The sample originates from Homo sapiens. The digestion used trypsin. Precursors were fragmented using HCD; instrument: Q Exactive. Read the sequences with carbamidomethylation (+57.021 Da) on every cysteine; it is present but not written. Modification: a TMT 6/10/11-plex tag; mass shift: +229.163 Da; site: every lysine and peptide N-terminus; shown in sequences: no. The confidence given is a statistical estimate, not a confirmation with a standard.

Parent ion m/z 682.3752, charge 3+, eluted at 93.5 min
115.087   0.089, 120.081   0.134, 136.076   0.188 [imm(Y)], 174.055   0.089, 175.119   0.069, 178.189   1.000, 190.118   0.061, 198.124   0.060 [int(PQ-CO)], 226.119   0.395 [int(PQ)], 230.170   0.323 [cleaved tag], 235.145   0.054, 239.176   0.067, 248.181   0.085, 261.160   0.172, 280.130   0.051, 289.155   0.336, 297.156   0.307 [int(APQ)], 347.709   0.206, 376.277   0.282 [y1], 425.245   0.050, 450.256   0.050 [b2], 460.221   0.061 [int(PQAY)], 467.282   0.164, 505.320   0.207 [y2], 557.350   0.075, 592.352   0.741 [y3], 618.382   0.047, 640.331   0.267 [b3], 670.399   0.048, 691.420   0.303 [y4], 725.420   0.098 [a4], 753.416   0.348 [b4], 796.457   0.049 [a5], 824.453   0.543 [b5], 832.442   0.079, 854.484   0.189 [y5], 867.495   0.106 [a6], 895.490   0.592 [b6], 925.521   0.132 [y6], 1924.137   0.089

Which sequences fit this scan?
#1 YGW(+3.99)LAAPQAYVSEK [0.90]